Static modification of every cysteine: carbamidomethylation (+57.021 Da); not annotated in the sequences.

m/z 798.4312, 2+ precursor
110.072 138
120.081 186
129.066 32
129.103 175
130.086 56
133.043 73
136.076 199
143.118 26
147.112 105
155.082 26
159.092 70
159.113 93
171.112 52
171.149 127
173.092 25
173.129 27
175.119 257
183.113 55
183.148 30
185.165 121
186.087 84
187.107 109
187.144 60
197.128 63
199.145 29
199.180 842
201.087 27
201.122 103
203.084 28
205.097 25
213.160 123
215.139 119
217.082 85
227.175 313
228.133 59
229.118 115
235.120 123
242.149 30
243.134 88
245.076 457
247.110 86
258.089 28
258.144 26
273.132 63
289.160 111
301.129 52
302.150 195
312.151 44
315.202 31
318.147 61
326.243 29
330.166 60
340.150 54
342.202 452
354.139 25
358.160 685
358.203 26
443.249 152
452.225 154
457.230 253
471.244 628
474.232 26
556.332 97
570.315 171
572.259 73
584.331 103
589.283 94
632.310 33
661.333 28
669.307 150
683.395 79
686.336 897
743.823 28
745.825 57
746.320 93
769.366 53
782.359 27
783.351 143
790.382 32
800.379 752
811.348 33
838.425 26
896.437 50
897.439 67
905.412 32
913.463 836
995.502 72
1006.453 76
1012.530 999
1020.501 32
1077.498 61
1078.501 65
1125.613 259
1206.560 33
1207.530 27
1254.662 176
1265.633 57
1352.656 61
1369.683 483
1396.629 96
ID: LIDEIVINPHYNR
Probability correct: 99%
Alternatives: none
PTMs: none; Matched intensity: 77%; Cleavages seen: 11 of 12; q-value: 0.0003; Measured neutral mass: 1594.848 Da; Order not fixed by the main ion series: none
Fragment ions:
m/z 110.072: H immonium
m/z 136.076: Y immonium
m/z 175.119: y1
m/z 185.165: int IV-28
m/z 199.180: a2
m/z 201.122: int ID-28
m/z 213.160: int IV
m/z 215.139: int EI-28
m/z 217.082: int DE-28
m/z 227.175: b2
m/z 228.133: int IN
m/z 229.118: int ID
m/z 235.120: int PH
m/z 243.134: int EI
m/z 245.076: int DE
m/z 273.132: int HY-28
m/z 289.160: y2
m/z 301.129: int HY
m/z 326.243: int IVI
m/z 340.150: int IDE-18
m/z 342.202: b3
m/z 358.160: int IDE
m/z 443.249: a4
m/z 452.225: y3
m/z 457.230: int DEIV
m/z 471.244: b4
m/z 556.332: a5
m/z 572.259: y4-17
m/z 584.331: b5
m/z 589.283: y4
m/z 669.307: y5-17
m/z 683.395: b6
m/z 686.336: y5
m/z 783.351: y6-17
m/z 800.379: y6
m/z 896.437: y7-17
m/z 913.463: y7
m/z 995.502: y8-17
m/z 1012.530: y8
m/z 1125.613: y9
m/z 1254.662: y10
m/z 1352.656: y11-17
m/z 1369.683: y11

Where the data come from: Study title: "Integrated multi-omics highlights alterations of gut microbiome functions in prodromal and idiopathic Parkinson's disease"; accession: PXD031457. Sample details: organism: human gut metagenome; material: feces. Digested with trypsin. Spectra were acquired on Q Exactive HF.